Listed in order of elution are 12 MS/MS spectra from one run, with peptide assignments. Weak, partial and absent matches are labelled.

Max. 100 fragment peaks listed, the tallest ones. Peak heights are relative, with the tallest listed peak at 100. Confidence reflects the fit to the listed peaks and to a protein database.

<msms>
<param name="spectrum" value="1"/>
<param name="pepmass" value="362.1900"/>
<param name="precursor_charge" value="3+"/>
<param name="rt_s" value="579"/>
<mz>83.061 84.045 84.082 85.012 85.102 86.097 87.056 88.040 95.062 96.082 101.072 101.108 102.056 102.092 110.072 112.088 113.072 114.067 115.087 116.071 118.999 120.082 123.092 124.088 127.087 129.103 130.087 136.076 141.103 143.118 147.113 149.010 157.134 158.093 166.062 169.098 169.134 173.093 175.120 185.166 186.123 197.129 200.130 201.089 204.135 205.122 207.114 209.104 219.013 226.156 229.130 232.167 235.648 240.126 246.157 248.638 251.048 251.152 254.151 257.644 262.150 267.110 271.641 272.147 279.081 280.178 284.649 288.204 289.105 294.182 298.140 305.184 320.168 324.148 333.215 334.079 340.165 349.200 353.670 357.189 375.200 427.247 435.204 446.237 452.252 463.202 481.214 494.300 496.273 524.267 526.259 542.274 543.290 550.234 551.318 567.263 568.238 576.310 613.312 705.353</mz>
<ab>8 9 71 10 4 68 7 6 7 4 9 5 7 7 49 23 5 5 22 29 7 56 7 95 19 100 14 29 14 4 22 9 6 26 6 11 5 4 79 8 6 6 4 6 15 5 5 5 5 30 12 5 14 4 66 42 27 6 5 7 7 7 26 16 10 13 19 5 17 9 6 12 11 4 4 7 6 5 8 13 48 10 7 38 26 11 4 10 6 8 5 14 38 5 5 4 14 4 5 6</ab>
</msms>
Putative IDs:
1. HK(me)FDPAEAR (90%)
Modified residues: methylation on K2 | Calculated mass: 1083.5461 Da | Mass error: +1.9 ppm
Ion assignments:
175.120: y_1+
246.157: y_2+
375.200: y_3+
446.237: y_4+
543.290: y_5+
272.147: y_5++
280.178: b_2+
427.247: b_3+
542.274: b_4+
271.641: b_4++
320.168: b_5++
158.093: y_1-NH3+
229.130: y_2-NH3+
357.189: y_3-H2O+
526.259: y_5-NH3+
205.122: b_3-H2O++
524.267: b_4-H2O+
298.140: internal PAE
84.045: immonium E-H2O
88.040: immonium D
102.056: immonium E
110.072: immonium H
112.088: immonium R-NH3
120.082: immonium F

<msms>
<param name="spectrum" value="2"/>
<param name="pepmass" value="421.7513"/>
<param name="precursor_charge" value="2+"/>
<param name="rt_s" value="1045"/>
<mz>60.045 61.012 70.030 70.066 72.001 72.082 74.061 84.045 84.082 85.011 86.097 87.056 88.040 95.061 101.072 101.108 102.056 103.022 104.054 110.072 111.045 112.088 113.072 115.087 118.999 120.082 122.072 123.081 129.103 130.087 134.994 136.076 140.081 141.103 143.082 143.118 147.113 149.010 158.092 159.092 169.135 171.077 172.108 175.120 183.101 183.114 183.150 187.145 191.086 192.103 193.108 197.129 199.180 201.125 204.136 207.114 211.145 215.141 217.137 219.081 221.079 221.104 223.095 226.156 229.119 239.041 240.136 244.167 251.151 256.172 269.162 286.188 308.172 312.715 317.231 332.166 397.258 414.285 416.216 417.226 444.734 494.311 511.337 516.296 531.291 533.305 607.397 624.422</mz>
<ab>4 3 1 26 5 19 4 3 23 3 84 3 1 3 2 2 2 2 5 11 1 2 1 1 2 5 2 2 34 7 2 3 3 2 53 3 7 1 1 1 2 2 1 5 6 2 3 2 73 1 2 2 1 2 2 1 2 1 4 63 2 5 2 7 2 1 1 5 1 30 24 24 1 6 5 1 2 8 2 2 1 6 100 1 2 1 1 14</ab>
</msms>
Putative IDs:
1. SMLPKPR(me) (35%)
Ion assignments:
286.188: y_2+
414.285: y_3+
511.337: y_4+
256.172: y_4++
624.422: y_5+
312.715: y_5++
219.081: b_2+
332.166: b_3+
172.108: y_1-NH3+
269.162: y_2-NH3+
397.258: y_3-NH3+
494.311: y_4-NH3+
607.397: y_5-NH3+
60.045: a_1+
191.086: a_2+
183.150: internal LP-CO
211.145: internal LP
226.156: internal PK
70.066: immonium P
84.082: immonium K-NH3
86.097: immonium L/I
101.108: immonium K
104.054: immonium M

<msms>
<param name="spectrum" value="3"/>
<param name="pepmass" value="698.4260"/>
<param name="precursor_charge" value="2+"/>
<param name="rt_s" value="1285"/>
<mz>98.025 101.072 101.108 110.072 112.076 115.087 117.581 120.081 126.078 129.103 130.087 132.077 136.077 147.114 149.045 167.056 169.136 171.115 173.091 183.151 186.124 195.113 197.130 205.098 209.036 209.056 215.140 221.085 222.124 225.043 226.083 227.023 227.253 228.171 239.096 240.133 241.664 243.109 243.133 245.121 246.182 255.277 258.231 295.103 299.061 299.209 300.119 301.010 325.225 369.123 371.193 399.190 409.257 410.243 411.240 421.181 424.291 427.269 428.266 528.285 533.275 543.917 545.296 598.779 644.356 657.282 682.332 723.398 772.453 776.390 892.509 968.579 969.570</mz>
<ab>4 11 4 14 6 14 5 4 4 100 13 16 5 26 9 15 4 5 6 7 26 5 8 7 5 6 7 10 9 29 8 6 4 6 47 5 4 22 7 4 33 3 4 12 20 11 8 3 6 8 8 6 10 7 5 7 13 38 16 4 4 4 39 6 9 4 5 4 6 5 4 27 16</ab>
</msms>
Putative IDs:
1. IGKQPVKVPSDVK picked at isotope +1 (99%)
Modified residues: none | Calculated mass: 1393.8293 Da
Ion assignments:
147.114: y_1+
246.182: y_2+
545.296: y_5+
644.356: y_6+
772.453: y_7+
968.579: y_9+
171.115: b_2+
299.209: b_3+
427.269: b_4+
129.103: y_1-H2O+
130.087: y_1-NH3+
228.171: y_2-H2O+
409.257: b_4-H2O+
410.243: b_4-NH3+
300.119: internal PSD
325.225: internal PVK
399.190: internal VPSD
411.240: internal GKQP
424.291: internal PVKV
101.072: immonium Q
101.108: immonium K

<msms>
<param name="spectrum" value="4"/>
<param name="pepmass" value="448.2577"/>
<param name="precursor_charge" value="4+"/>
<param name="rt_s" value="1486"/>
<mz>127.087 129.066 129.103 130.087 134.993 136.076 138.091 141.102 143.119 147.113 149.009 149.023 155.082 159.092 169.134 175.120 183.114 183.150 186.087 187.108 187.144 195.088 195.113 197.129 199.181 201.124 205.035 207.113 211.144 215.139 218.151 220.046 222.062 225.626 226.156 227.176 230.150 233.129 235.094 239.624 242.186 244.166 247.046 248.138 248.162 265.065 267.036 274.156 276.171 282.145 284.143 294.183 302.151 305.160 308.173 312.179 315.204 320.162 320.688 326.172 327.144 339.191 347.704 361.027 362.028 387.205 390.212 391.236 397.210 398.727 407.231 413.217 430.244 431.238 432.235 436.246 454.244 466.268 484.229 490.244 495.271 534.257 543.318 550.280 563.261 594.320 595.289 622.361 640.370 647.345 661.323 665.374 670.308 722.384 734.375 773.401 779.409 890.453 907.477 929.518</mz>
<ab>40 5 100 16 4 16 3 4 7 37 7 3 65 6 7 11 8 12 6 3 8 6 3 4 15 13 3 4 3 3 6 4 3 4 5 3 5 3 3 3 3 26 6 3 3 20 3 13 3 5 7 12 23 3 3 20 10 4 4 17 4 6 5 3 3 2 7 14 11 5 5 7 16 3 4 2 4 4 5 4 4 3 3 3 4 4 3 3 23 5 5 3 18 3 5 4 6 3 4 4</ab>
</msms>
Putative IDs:
1. KTQHGGIGQLKPIDAPK picked at isotope +2 (80%)
2. KTQHGGIGQ(deam)LKPIDAPK picked at isotope +1 (10%)
Ion assignments (top candidate):
147.113: y_1+
244.166: y_2+
315.204: y_3+
543.318: y_5+
640.370: y_6+
320.688: y_6++
230.150: b_2+
495.271: b_4+
248.138: b_4++
305.160: b_6++
390.212: b_8++
907.477: b_9+
454.244: b_9++
129.103: y_1-H2O+
130.087: y_1-NH3+
226.156: y_2-H2O+
622.361: y_6-H2O+
239.624: b_4-NH3++
890.453: b_9-NH3+
326.172: internal PID
397.210: internal PIDA

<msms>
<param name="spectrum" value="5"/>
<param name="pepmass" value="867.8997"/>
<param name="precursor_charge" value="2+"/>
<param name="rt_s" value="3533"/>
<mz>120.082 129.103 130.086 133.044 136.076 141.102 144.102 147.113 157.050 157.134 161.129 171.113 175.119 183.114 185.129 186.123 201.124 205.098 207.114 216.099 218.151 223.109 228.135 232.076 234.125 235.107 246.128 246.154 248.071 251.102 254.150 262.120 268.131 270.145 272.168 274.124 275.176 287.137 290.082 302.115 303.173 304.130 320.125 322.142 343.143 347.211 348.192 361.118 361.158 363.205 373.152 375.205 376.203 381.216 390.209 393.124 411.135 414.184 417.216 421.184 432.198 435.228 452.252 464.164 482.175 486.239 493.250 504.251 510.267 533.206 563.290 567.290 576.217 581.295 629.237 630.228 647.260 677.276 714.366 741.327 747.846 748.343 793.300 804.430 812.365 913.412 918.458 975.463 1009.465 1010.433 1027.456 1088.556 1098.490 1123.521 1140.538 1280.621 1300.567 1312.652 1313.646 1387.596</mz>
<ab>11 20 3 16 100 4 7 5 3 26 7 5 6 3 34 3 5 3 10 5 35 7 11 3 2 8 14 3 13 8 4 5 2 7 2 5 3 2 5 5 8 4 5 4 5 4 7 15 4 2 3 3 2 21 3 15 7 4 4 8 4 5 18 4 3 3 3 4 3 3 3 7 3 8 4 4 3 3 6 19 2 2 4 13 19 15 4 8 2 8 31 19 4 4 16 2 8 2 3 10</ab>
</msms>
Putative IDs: no peptide assigned

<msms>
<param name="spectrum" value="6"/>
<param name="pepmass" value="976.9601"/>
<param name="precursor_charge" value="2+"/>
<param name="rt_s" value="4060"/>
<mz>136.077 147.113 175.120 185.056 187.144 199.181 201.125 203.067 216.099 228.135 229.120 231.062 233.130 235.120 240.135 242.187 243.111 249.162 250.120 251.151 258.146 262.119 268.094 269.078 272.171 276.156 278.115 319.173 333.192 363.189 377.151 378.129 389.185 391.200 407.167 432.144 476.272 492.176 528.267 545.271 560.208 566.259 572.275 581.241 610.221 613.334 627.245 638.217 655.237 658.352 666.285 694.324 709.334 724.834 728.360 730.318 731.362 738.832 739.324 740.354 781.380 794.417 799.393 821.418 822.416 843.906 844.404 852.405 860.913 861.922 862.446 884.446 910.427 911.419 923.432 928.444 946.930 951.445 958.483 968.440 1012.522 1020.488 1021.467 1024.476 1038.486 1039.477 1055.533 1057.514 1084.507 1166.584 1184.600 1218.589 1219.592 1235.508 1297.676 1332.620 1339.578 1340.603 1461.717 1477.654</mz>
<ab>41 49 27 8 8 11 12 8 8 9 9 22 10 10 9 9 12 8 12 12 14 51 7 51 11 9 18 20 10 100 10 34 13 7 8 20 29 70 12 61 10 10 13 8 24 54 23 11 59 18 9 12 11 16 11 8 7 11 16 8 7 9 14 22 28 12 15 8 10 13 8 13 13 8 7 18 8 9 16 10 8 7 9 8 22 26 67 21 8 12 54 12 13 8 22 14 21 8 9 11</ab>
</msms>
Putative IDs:
1. DDFNYIKQEADHISEK picked at isotope +1 (99%)
Modified residues: none | Calculated mass: 1950.8959 Da
Ion assignments:
147.113: y_1+
276.156: y_2+
363.189: y_3+
476.272: y_4+
613.334: y_5+
728.360: y_6+
799.393: y_7+
928.444: y_8+
1184.600: y_10+
1297.676: y_11+
231.062: b_2+
378.129: b_3+
492.176: b_4+
655.237: b_5+
1024.476: b_8+
1339.578: b_11+
738.832: b_12++
258.146: y_2-H2O+
781.380: y_7-H2O+
910.427: y_8-H2O+
911.419: y_8-NH3+
1038.486: y_9-H2O+
1039.477: y_9-NH3+
1166.584: y_10-H2O+
638.217: b_5-NH3+
730.318: b_12-NH3++
203.067: a_2+
627.245: a_5+
201.125: internal IS
242.187: internal IK
250.120: internal NY-CO
251.151: internal HI
262.119: internal FN
278.115: internal NY
391.200: internal NYI
136.077: immonium Y

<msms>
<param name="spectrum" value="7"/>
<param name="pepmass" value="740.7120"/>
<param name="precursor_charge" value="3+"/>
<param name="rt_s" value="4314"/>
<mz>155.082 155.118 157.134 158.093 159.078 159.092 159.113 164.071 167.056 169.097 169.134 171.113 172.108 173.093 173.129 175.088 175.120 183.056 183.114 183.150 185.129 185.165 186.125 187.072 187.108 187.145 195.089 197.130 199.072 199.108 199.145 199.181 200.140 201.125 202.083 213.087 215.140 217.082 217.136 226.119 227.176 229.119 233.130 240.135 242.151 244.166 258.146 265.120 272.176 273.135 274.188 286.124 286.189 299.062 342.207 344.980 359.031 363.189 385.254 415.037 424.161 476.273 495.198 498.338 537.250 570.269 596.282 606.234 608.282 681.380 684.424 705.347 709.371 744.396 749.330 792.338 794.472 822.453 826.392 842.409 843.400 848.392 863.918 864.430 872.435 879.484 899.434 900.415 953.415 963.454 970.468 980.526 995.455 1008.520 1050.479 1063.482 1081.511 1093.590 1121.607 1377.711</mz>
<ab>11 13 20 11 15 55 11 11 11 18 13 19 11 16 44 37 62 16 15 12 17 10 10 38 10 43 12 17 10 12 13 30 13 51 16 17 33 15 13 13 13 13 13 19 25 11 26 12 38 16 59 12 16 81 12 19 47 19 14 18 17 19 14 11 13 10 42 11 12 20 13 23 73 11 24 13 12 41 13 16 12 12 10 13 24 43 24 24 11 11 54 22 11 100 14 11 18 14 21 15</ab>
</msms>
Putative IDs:
1. RYEFIIGELQAGHNDISEK picked at isotope +1 (99%)
Modified residues: none | Calculated mass: 2218.1018 Da
Ion assignments:
363.189: y_3+
476.273: y_4+
705.347: y_6+
842.409: y_7+
899.434: y_8+
970.468: y_9+
596.282: b_4+
709.371: b_5+
822.453: b_6+
879.484: b_7+
1008.520: b_8+
1121.607: b_9+
1377.711: b_12+
872.435: b_15++
258.146: y_2-H2O+
173.093: y_3-H2O++
1081.511: y_10-NH3+
863.918: b_15-NH3++
681.380: a_5+
980.526: a_8+
424.161: internal GHND

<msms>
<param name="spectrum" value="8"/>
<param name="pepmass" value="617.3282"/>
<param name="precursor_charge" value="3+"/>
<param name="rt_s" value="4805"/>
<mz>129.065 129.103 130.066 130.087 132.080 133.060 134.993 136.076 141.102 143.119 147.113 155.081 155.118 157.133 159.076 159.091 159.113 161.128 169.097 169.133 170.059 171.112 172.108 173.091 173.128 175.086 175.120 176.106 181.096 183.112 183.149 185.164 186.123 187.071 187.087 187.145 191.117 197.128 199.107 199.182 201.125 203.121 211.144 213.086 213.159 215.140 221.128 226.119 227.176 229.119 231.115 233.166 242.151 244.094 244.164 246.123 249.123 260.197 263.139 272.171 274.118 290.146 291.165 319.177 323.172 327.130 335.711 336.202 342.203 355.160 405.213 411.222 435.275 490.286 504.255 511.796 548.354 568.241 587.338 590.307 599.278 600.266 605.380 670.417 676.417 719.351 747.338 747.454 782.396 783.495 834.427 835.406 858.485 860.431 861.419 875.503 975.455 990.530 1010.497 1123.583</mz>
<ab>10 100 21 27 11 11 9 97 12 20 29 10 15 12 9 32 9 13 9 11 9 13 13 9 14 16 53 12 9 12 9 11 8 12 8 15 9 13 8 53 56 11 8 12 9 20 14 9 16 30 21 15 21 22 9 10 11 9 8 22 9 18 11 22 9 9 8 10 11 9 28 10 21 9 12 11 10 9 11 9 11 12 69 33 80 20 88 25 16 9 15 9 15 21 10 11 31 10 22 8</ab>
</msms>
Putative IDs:
1. FRAEGGEIDQAAGLVFR(me) (75%)
Ion assignments:
336.202: y_2+
435.275: y_3+
548.354: y_4+
605.380: y_5+
676.417: y_6+
747.454: y_7+
875.503: y_8+
990.530: y_9+
504.255: b_4+
747.338: b_7+
860.431: b_8+
975.455: b_9+
172.108: y_1-NH3+
319.177: y_2-NH3+
858.485: y_8-NH3+
719.351: a_7+
242.151: internal AGL
244.094: internal EGG

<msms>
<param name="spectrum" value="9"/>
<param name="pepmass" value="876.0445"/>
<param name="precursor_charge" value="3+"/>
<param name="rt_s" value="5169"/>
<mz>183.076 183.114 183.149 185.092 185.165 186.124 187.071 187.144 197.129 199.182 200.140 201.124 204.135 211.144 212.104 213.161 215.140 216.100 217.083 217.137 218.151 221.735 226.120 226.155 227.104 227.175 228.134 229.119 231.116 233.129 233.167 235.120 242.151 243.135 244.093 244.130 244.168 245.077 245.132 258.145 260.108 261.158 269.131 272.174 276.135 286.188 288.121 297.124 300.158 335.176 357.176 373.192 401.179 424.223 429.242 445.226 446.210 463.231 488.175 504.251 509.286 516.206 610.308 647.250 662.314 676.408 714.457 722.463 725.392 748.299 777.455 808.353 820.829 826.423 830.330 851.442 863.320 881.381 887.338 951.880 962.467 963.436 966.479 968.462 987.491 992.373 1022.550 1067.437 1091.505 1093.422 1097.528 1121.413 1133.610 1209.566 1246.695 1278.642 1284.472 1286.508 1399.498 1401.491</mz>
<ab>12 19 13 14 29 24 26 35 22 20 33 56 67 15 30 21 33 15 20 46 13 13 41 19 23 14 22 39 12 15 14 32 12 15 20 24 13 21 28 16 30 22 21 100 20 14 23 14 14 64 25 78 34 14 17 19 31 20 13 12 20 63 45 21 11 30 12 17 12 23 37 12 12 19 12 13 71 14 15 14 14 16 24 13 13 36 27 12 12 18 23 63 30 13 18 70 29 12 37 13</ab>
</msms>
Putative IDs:
1. REDDMTDEEYDKMDQIFQMGK picked at isotope +2 (99%)
Modified residues: none | Calculated mass: 2623.0877 Da
Ion assignments:
204.135: y_2+
335.176: y_3+
463.231: y_4+
610.308: y_5+
851.442: y_7+
966.479: y_8+
1097.528: y_9+
881.381: y_14++
401.179: b_3+
516.206: b_4+
647.250: b_5+
748.299: b_6+
863.320: b_7+
992.373: b_8+
1121.413: b_9+
1284.472: b_10+
1399.498: b_11+
887.338: b_14++
186.124: y_2-H2O+
445.226: y_4-H2O+
446.210: y_4-NH3+
662.314: y_11-NH3++
808.353: y_13-NH3++
488.175: b_8-NH3++
820.829: b_13-H2O++
357.176: internal DQI
504.251: internal DQIF

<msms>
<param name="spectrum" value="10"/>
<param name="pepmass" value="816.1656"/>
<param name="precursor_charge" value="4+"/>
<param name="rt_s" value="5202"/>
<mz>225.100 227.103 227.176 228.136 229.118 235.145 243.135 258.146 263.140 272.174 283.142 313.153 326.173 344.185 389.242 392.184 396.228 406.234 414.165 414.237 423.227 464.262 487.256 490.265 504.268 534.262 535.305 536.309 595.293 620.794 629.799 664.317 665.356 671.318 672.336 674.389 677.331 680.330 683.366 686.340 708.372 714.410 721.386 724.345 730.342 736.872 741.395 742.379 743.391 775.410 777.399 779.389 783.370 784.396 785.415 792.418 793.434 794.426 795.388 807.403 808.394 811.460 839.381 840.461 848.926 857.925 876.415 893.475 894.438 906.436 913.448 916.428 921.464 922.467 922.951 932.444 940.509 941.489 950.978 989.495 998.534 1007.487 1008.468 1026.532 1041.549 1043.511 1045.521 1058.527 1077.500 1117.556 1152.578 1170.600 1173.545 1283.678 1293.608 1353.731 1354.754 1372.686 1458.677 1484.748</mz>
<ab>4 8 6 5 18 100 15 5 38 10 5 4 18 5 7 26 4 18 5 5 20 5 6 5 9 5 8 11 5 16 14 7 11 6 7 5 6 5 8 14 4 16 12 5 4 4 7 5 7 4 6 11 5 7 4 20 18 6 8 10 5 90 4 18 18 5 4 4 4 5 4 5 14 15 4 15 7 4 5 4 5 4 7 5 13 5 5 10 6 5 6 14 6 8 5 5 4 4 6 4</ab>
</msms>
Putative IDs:
1. YVEITPGGSDHIIEHGGTLIETEPPLDLEK picked at isotope +2 (90%)
Modified residues: none | Calculated mass: 3258.6296 Da
Ion assignments:
389.242: y_3+
504.268: y_4+
714.410: y_6+
811.460: y_7+
406.234: y_7++
940.509: y_8+
1041.549: y_9+
1170.600: y_10+
1283.678: y_11+
263.140: b_2+
392.184: b_3+
932.444: b_18++
1045.521: b_20++
258.146: y_2-H2O+
794.426: y_7-NH3+
1152.578: y_10-H2O+
487.256: b_4-H2O+
742.379: b_7-H2O+
235.145: a_2+
227.103: internal EP
227.176: internal II
229.118: internal VE
243.135: internal EI
313.153: internal TPGG
326.173: internal PLD
344.185: internal EIT
414.165: internal PGGSD
423.227: internal PPLD
536.309: internal PPLDL
665.356: internal PPLDLE

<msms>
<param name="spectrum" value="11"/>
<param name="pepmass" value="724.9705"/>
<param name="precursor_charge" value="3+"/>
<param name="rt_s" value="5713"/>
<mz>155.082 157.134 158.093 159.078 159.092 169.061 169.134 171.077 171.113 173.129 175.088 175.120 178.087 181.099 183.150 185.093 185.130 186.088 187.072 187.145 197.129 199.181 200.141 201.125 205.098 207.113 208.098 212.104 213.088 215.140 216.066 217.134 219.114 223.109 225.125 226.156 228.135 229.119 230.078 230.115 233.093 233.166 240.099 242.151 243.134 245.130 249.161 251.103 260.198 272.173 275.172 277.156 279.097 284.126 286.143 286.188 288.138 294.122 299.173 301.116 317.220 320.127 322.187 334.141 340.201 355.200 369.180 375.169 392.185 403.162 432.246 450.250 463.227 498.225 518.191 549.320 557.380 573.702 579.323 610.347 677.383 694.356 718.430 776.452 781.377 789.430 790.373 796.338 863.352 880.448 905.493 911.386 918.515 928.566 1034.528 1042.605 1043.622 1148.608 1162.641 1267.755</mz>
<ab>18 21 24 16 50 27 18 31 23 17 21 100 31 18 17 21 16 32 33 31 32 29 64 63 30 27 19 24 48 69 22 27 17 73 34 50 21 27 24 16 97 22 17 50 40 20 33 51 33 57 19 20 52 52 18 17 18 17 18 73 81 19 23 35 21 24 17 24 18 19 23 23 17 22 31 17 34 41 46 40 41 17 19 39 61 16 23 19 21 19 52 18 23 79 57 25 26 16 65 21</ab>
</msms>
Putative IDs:
1. YSTPDAVDSGDFVSDFDGIK with a calcium ion in place of two protons (+37.947 Da) (unlocalised) (40%)
Ion assignments:
260.198: y_2+
317.220: y_3+
432.246: y_4+
579.323: y_5+
781.377: y_7+
880.448: y_8+
911.386: y_17++
251.103: b_2+
796.338: y_15-H2O++
233.093: b_2-H2O+
334.141: b_3-H2O+
223.109: a_2+

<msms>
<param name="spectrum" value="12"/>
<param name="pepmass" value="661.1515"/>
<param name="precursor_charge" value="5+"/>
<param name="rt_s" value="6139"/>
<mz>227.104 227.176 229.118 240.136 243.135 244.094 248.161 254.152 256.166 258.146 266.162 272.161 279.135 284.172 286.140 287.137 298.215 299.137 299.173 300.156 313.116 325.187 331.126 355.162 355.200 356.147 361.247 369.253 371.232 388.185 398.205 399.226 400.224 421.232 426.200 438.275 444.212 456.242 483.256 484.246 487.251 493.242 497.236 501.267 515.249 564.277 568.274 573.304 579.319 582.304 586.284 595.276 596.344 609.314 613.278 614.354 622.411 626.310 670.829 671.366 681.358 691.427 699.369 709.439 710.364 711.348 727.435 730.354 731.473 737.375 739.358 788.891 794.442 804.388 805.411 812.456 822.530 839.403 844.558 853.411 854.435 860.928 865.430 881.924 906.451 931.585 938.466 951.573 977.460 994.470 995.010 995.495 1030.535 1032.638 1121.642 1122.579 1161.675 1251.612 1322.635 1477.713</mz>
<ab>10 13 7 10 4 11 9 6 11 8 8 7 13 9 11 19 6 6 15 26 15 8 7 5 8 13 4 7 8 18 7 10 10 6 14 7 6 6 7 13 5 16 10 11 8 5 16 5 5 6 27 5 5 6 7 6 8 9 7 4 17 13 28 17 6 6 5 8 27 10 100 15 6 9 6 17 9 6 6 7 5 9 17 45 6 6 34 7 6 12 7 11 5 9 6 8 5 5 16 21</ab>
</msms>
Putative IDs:
1. N(deam)GASIAALLLTTNAIIGEVPEEKEGAGASTHKH picked at isotope +1 (90%)
Modified residues: deamidation on N1 | Calculated mass: 3299.6997 Da
Ion assignments:
284.172: y_2+
421.232: y_3+
609.314: y_5+
737.375: y_7+
865.430: y_9+
994.470: y_10+
1122.579: y_11+
1251.612: y_12+
626.310: y_12++
1477.713: y_14+
739.358: y_14++
493.242: y_14+++
788.891: y_15++
853.411: y_16++
881.924: y_17++
938.466: y_18++
995.010: y_19++
1030.535: y_20++
244.094: b_3+
331.126: b_4+
444.212: b_5+
515.249: b_6+
586.284: b_7+
699.369: b_8+
812.456: b_9+
266.162: y_2-H2O+
730.354: y_14-H2O++
313.116: b_4-H2O+
426.200: b_5-H2O+
497.236: b_6-H2O+
568.274: b_7-H2O+
681.358: b_8-H2O+
794.442: b_9-H2O+
487.251: a_6+
227.104: internal PE
227.176: internal LL
229.118: internal EV
240.136: internal EK-H2O
254.152: internal ASI-H2O
256.166: internal IAA
258.146: internal EK
272.161: internal ASI
286.140: internal GEV
287.137: internal TNA
298.215: internal ALL
299.173: internal NAI
300.156: internal IGE
356.147: internal PEE
369.253: internal IAAL
388.185: internal TTNA
399.226: internal IGEV

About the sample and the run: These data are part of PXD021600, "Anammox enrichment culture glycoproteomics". Organisms in this study: Candidatus Kuenenia stuttgartensis and Candidatus Brocadia sapporoensis. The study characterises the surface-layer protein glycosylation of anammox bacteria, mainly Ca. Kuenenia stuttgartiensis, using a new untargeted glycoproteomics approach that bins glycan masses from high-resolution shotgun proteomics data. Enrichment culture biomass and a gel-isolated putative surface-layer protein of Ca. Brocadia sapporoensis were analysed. Conditions of this sample: material: enrichment culture biomass. The protein sample was treated with trypsin for digestion. Mass spectrometer Q Exactive, fragmentation HCD.